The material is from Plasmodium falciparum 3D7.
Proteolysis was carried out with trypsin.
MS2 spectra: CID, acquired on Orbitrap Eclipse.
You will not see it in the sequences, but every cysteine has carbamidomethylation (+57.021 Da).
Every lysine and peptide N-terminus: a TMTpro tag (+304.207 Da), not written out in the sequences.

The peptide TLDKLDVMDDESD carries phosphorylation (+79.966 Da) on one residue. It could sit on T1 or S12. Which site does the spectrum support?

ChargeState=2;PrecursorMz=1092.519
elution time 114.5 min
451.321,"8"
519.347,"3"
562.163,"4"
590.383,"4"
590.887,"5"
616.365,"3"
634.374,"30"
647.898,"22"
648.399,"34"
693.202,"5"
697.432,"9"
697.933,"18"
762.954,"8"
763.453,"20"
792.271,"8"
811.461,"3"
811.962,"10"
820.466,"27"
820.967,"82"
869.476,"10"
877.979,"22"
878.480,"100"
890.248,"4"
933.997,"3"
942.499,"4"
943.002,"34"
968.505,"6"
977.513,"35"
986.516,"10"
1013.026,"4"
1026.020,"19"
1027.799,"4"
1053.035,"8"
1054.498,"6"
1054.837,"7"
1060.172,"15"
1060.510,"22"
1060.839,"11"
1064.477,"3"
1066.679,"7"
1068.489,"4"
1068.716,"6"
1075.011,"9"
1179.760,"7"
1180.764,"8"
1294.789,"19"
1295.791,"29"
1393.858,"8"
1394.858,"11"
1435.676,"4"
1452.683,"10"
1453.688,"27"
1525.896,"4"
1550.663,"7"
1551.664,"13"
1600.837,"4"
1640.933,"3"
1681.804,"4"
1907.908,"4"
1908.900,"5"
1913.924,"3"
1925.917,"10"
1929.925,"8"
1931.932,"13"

With the modification at S12, the peptide reads TLDKLDVMDDES(+79.97)D. Modification at S12 explains b3 at 634.374, b6++ at 647.898 and b9++ at 820.466; modification at T1 does not.

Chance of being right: 0.99
Annotated peaks: 519.347 b2; 562.163 y5-H3PO4; 616.365 b3-H2O; 634.374 b3; 647.898 b6++; 648.399 b6++ iso1; 693.202 y6-H3PO4; 697.432 b7++; 762.954 b8++; 792.271 y7-H3PO4; 811.461 b9-H2O++; 820.466 b9++; 877.979 b10++; 890.248 y7; 942.499 b11++; 1066.679 b4; 1179.760 b5; 1180.764 b5 iso1; 1294.789 b6; 1295.791 b6 iso1; 1393.858 b7; 1394.858 b7 iso1; 1452.683 y10-H3PO4; 1550.663 y10